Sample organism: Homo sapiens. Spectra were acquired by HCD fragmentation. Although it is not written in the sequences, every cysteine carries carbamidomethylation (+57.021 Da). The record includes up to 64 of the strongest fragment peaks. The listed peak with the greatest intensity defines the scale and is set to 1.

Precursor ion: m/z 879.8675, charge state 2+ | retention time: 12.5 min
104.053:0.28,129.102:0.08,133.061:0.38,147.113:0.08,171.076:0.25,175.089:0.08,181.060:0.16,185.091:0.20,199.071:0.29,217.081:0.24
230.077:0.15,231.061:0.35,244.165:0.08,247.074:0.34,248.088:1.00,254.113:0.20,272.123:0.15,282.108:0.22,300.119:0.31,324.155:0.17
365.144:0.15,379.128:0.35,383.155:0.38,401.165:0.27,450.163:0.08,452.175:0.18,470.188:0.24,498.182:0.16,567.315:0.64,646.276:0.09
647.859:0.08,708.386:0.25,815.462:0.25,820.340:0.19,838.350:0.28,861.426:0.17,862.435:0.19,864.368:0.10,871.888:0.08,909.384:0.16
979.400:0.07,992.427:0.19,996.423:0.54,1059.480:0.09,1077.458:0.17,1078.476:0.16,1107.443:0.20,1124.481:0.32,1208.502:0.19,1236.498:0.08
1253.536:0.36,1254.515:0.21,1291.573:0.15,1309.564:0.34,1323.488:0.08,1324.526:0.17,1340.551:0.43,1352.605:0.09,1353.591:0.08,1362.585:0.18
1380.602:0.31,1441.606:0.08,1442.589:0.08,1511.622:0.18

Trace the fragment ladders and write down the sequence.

Given a precursor m/z of 879.8675 and a charge of 2+, the neutral mass equals 1757.720 Da.

y ladder from the C-terminus, baseline water + proton = 19.018:
y1 133.061: +114.043 = N
y2 248.088: +115.027 = D
y3 379.128: +131.040 = M
y4 450.163: +71.035 = A
y 838.350: +388.187 = residues not identified by this step
y 909.384: +71.034 = A
y 996.423: +87.039 = S
y 1124.481: +128.058 = Q
y 1253.536: +129.055 = E
y 1340.551: +87.015 = S
y 1441.606: +101.055 = T
Mass difference, last y ion to MH+: 317.12 = a gap that may be M + W (this step gives no order)

The b-ion series, read from the N-terminus, with a start of 1.007 (one proton):
b2 217.081: +216.074 = a gap that may be D + T, or E + S (this step gives no order)
b 1208.502: +991.421 = residues not identified by this step
b 1309.564: +101.062 = T
b 1380.602: +71.038 = A
Difference between MH+ less water and the last b ion: 360.12 = residues not identified by this step

Across the two ladders, b 217.081 to the complement of y 1441.606: 101.05 = T
Across the two ladders, b 1208.502 to the complement of y 838.350: 287.12 = a gap that may be T + W (this step gives no order)

Combined: {216.074}TTSEQSA{287.12}TAMDN. These steps give only the mass of each gap.

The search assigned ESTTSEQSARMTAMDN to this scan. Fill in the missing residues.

216.074 Da is ES, whose residues add up to 216.075.
287.12 Da is RM, whose residues add up to 287.142.
Total: 1757.720 Da calculated, 1757.720 Da from the precursor.

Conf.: 99%
Matched peaks: 104.053 -> imm. M; 133.061 -> y1; 199.071 -> b2-H2O; 217.081 -> b2; 230.077 -> y2-H2O; 231.061 -> y2-NH3; 247.074 -> internal MD; 248.088 -> y2; 300.119 -> b3-H2O; 379.128 -> y3; 401.165 -> b4-H2O; 450.163 -> y4; 646.276 -> b12-H2O^2; 820.340 -> y7-H2O; 838.350 -> y7; 909.384 -> y8; 979.400 -> y9-NH3; 996.423 -> y9; 1059.480 -> b10-H2O; 1107.443 -> y10-NH3; 1124.481 -> y10; 1208.502 -> b11; 1236.498 -> y11-NH3; 1253.536 -> y11; 1291.573 -> b12-H2O; 1309.564 -> b12; 1340.551 -> y12; 1352.605 -> a13; 1362.585 -> b13-H2O; 1380.602 -> b13; 1441.606 -> y13; 1511.622 -> b14